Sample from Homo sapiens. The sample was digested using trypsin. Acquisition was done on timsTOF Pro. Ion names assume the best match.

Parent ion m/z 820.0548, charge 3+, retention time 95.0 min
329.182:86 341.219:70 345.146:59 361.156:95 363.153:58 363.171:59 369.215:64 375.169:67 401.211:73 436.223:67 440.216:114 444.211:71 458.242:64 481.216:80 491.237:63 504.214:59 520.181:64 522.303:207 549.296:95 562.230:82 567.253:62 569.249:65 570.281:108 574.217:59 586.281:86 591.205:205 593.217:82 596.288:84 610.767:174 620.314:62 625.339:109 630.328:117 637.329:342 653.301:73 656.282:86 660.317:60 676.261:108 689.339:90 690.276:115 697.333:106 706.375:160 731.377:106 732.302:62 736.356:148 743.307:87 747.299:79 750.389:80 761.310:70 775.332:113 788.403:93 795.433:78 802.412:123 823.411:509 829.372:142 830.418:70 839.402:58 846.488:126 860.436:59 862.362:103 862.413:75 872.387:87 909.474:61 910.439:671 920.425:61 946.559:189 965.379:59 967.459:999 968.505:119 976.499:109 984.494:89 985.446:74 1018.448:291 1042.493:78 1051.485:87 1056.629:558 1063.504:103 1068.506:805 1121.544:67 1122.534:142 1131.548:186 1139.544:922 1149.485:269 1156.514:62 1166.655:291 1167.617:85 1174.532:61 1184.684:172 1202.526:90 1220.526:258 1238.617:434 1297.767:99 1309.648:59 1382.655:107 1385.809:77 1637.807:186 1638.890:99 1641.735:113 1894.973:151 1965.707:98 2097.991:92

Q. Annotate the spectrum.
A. 522.303 y4+, 637.329 y5+ +D, 823.411 y6+ +W, 910.439 y7+ +S, 967.459 y8+ +G, 1068.506 y9+ +T, 1139.544 y10+ +A, 570.281 y10++, 1238.617 y11+ +V, 1309.648 y12+ +A, 2097.991 y20+, 361.156 b3+ +VSC[Propionamide], 630.328 b6+ +LGV, 731.377 b7+ +T, 1018.448 b10+ +DDG, 1149.485 b11+ +M, 1220.526 b12+ +A, 1051.485 y9-NH3+, 1121.544 y10-H2O+, 1122.534 y10-NH3+, 1202.526 b12-H2O+, 329.182 int VATG, 375.169 int SC[Propionamide]L

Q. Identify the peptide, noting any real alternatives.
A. VSC[Propionamide]LGVTDDGMAVATGSWDSFLR
Estimated confidence: 99%

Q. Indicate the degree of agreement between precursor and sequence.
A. That is an error of +4.9 ppm, since the calculated m/z is 820.0508.